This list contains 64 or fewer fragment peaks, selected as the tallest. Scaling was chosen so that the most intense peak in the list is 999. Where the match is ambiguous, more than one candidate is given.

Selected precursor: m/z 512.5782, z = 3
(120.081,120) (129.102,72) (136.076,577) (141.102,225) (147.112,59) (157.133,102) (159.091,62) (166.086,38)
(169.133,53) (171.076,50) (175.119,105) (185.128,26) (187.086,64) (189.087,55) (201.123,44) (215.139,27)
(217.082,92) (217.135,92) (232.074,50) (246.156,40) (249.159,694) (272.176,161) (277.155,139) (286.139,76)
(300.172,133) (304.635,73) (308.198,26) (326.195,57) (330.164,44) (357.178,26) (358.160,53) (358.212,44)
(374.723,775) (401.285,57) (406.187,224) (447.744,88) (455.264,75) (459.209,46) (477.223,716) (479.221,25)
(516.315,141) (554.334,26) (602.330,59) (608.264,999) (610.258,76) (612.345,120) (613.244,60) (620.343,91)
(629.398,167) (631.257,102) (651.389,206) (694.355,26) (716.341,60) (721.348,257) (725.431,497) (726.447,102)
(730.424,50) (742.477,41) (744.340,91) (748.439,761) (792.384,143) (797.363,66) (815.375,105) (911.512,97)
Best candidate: TDLEDGLAIMAC(+57.02)AR
ID confidence: secure
Mods: carbamidomethylation on C12
Formula: C62H106N18O23S2
Precursor error: +0.5 ppm
Matched intensity: 35%
Bonds covered: 11 of 13
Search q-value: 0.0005
Measured neutral mass: 1534.713 Da
Residues whose order the peaks leave open: T1-D2, D5-G6
Ions assigned:
175.119  y1
189.087  a2
217.082  b2
246.156  y2
286.139  internal DGL
304.635  y5²⁺
330.164  b3
357.178  internal DGLA
358.160  internal DLE
406.187  y3
459.209  b4
477.223  y4
608.264  y5
613.244  b6-H2O
631.257  b6
716.341  a7
721.348  y6
744.340  b7
792.384  y7
797.363  b8-H2O
815.375  b8

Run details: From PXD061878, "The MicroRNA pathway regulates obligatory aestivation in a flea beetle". The sample was sourced from Psylliodes chrysocephalus. Sample conditions: material: whole body, adult females (pool of 4). Digested with trypsin. Data were collected with HCD fragmentation on Q Exactive.